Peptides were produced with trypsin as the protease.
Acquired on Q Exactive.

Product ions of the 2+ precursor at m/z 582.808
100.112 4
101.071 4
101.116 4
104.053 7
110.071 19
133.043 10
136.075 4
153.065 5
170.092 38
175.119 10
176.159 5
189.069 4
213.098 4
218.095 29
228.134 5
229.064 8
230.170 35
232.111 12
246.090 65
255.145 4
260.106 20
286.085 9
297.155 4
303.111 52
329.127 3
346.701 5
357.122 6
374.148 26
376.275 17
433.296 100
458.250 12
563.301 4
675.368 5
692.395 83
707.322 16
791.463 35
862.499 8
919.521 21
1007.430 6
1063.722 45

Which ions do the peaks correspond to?
376.275 -> y1 | 433.296 -> y2 | 692.395 -> y4 | 346.701 -> y4++ | 791.463 -> y5 | 862.499 -> y6 | 919.521 -> y7 | 246.090 -> b2 | 303.111 -> b3 | 374.148 -> b4 | 675.368 -> y4-NH3 | 229.064 -> b2-NH3 | 286.085 -> b3-NH3 | 357.122 -> b4-NH3 | 218.095 -> a2 | 189.069 -> MG internal | 228.134 -> GAV internal | 232.111 -> VC(+57.02)-CO internal | 260.106 -> VC(+57.02) internal | 104.053 -> imm M | 133.043 -> imm C(cam) | 230.170 -> tag ion

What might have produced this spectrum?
{"NMGAVC(+57.02)VGK(+229.16)": "high, 99%"}

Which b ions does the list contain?
b2, b3 and b4.

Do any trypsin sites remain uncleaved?
There are none.

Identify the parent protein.
Class II aldolase/adducin N-terminal domain-containing protein (NEMVEDRAFT_v1g204900, A7S0I0), residues 387 to 395.

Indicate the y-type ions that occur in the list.
y1, y2, y4, y5, y6 and y7.